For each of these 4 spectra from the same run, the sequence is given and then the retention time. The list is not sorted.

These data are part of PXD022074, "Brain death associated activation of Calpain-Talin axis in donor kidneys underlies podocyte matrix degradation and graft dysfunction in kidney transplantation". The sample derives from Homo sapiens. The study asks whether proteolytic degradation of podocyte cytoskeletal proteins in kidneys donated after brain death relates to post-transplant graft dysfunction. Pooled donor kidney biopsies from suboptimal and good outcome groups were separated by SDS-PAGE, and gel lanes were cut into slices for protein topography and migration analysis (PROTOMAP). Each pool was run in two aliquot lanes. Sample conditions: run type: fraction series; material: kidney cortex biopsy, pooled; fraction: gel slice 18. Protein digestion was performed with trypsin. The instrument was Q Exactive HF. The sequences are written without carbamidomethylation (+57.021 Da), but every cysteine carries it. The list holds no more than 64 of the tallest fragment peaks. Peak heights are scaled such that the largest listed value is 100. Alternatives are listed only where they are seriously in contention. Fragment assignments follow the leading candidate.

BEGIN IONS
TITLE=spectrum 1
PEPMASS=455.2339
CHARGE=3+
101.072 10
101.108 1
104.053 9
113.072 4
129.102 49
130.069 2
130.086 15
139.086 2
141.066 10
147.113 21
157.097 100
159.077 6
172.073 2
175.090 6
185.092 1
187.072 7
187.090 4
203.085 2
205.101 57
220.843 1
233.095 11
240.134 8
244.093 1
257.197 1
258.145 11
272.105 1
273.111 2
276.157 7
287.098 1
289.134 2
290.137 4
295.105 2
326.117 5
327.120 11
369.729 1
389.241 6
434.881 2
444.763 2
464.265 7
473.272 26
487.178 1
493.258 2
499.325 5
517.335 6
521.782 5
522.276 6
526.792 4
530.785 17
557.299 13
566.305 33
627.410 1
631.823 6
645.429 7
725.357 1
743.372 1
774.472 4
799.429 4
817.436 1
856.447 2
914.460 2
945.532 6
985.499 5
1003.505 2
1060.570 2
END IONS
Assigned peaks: y1 = 147.113 | y2 = 276.157 | y3 = 389.241 | y4 = 517.335 | y5 = 645.429 | y6 = 774.472 | y7 2+ = 444.763 | y8 = 945.532 | y8 2+ = 473.272 | y9 = 1060.570 | y9 2+ = 530.785 | y10 2+ = 566.305 | y11 2+ = 631.823 | b2 = 233.095 | y1-H2O = 129.102 | y1-NH3 = 130.086 | y2-H2O = 258.145 | y2-NH3 2+ = 130.069 | y4-H2O = 499.325 | y8-H2O 2+ = 464.265 | y9-H2O 2+ = 521.782 | y9-NH3 2+ = 522.276 | y10-H2O 2+ = 557.299 | a2 = 205.101 | internal AD-CO = 159.077 | internal GN = 172.073 | internal MA-CO = 175.090 | internal AD = 187.072 | internal MA = 203.085 | internal NE = 244.093 | internal KK = 257.197 | internal DGN = 287.098 | immonium K = 101.108 | immonium M = 104.053
Proposed sequence: TMADGNEKKLEK
Confidence in the match: 99%
Next best: -
RT (min): 21.6

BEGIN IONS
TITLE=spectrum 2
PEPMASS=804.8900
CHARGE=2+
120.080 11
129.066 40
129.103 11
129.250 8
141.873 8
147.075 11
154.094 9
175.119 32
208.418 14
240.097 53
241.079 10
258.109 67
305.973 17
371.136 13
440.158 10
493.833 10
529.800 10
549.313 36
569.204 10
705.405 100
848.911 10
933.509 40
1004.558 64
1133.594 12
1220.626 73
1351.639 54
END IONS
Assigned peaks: y1 = 175.119 | y4 = 549.313 | y6 = 705.405 | y8 = 933.509 | y9 = 1004.558 | y10 = 1133.594 | y11 = 1220.626 | b2 = 258.109 | b2-H2O = 240.097 | b2-NH3 = 241.079 | b3-H2O = 371.136 | immonium F = 120.080
Proposed sequence: EQMSEAEVGVFVQR
Confidence in the match: 99%
Next best: -
RT (min): 49.8

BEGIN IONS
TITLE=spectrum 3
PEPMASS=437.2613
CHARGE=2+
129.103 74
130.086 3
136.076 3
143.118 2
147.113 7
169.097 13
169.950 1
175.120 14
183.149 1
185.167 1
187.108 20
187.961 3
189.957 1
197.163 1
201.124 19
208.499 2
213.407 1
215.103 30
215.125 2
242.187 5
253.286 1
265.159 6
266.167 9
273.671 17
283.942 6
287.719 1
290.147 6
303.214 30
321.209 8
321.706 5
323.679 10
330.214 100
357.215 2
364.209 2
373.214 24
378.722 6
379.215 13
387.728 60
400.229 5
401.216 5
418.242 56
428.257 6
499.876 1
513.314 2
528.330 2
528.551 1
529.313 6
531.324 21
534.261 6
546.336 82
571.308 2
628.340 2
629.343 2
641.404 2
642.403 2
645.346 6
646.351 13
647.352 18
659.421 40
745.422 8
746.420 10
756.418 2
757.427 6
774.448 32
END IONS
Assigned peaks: y1 = 147.113 | y2 = 303.214 | y3 = 418.242 | y4 = 546.336 | y4 2+ = 273.671 | y5 = 659.421 | y5 2+ = 330.214 | y6 = 774.448 | y6 2+ = 387.728 | b2 = 215.103 | b5 = 571.308 | b6 2+ = 364.209 | y1-H2O = 129.103 | y1-NH3 = 130.086 | y3-H2O = 400.229 | y3-NH3 = 401.216 | y4-H2O = 528.330 | y4-NH3 = 529.313 | y4-NH3 2+ = 265.159 | y5-H2O = 641.404 | y5-H2O 2+ = 321.209 | y6-NH3 = 757.427 | y6-H2O 2+ = 378.722 | y6-NH3 2+ = 379.215 | a2 = 187.108 | parent-H2O 2+ = 428.257 | internal IK = 242.187 | internal DIK = 357.215 | internal IKDR = 513.314
Proposed sequence: VDIKDRK
Confidence in the match: 99%
Next best: -
RT (min): 19.1

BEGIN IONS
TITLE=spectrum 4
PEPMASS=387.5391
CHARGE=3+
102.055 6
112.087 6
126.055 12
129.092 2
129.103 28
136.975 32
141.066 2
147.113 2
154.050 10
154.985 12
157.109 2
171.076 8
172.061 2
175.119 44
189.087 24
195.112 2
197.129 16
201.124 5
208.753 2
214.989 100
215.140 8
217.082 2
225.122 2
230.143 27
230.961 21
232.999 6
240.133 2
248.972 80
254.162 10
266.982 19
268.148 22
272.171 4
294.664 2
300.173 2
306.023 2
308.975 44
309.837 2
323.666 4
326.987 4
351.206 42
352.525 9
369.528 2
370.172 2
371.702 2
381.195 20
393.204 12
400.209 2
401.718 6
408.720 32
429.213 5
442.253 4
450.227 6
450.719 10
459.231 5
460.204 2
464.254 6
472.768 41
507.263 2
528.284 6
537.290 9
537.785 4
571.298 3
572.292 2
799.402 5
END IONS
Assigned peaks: y1 = 175.119 | y3 2+ = 230.143 | y4 2+ = 294.664 | y5 2+ = 351.206 | y6 2+ = 408.720 | y7 2+ = 472.768 | y8 2+ = 537.290 | b2 = 217.082 | b4 = 460.204 | y1-H2O = 157.109 | y3-NH3 = 442.253 | y4-NH3 = 571.298 | y6-NH3 = 799.402 | y6-NH3 2+ = 400.209 | y7-NH3 2+ = 464.254 | y8-H2O 2+ = 528.284 | a2 = 189.087 | immonium E = 102.055 | immonium R-NH3 = 112.087
Proposed sequence: SEKDLEQRR
Confidence in the match: 99%
Next best: -
RT (min): 19.1